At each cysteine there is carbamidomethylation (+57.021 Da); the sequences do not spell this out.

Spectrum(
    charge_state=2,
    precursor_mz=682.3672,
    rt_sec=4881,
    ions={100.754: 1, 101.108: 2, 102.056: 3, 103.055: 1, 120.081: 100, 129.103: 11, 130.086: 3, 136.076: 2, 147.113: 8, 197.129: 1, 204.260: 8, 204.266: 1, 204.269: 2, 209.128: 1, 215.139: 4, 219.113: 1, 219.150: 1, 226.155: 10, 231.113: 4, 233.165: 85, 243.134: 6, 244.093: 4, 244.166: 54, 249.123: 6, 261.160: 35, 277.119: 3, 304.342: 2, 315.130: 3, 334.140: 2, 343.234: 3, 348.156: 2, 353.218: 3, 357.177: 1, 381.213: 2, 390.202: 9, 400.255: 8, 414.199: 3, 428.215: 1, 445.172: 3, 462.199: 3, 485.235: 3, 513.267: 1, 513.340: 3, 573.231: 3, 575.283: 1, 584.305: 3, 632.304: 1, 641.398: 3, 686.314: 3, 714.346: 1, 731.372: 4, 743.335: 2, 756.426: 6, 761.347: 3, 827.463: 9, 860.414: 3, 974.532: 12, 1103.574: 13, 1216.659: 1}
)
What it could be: no confident match
Precursor neutral mass: 1362.720 Da

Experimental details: The peptides result from digestion with trypsin. Spectrometer: Q Exactive.